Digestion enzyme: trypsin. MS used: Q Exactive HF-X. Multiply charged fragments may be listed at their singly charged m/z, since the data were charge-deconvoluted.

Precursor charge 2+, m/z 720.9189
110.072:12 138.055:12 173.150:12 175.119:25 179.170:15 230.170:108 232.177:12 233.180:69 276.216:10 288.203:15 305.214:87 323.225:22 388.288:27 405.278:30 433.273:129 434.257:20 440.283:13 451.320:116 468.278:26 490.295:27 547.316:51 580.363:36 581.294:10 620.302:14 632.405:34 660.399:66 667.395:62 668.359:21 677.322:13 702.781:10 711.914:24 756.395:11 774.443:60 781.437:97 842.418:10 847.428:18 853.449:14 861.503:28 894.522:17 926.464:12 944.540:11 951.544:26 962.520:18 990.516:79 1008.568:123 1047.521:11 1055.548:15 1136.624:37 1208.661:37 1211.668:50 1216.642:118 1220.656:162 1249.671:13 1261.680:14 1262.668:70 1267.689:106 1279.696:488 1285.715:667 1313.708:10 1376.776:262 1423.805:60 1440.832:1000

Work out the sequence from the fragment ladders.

Converting the precursor at m/z 720.9189 (2+) to neutral mass gives 1439.823 Da.

Reading the y ions from the C-terminus, with water plus a proton (19.018) as the start:
y1 451.320: +432.302 = K(+304.21)
y2 580.363: +129.043 = E
y3 667.395: +87.032 = S
y4 781.437: +114.042 = N
y5 894.522: +113.085 = L/I
y6 951.544: +57.022 = G
y7 1008.568: +57.024 = G
Gap between the last y ion and the whole peptide (MH+): 432.26 = Q with the terminal +304.21

The b series is read from the N-terminus and starts from a proton (1.007):
b1 433.273: +432.266 = Q with the terminal +304.21
b2 490.295: +57.022 = G
b3 547.316: +57.021 = G
b4 660.399: +113.083 = L/I
b5 774.443: +114.044 = N
b7 990.516: +216.073 = possibly D + T, or E + S
How far from the last b ion to MH+ minus water? 432.30 = K(+304.21)

This spectrum was matched to (+304.21)-QGGINSEK(+304.21), which has a computed mass of 1439.823 Da. These steps cannot tell L from I.

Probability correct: 99%
Marked peaks:
305.214 → intact tag
405.278 → a1
433.273 → b1
451.320 → y1
490.295 → b2
547.316 → b3
580.363 → y2
632.405 → a4
660.399 → b4
667.395 → y3
711.914 → precursor-18(2+)
774.443 → b5
781.437 → y4
894.522 → y5
951.544 → y6
962.520 → a7
990.516 → b7
1008.568 → y7
1440.832 → precursor